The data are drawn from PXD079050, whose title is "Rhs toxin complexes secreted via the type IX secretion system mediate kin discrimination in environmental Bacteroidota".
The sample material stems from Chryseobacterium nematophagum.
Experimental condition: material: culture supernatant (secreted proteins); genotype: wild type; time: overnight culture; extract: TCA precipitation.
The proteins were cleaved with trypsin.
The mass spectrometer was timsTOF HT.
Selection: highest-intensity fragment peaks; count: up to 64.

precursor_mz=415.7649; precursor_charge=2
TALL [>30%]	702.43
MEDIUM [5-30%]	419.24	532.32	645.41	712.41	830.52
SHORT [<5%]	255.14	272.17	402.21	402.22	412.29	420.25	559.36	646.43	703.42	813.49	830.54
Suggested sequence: KGLLFPR
Match confidence: 0.85
Other possibilities: KGLIFPR (prob. 0.10)
Elemental formula: C40H67N11O8 | Precursor error: -2.6 ppm | Share of listed intensity explained: 91% | Cleavages seen: 5 of 6 | Peptide ends: one end was not made by the enzyme
Peak annotations (first sequence): y6 702.43 | y4 532.32 | y5 645.41 | y3 419.24 | precursor 830.52 | b5 559.36 | y3-NH3 402.22 | y2 272.17 | y2-NH3 255.14 | b4 412.29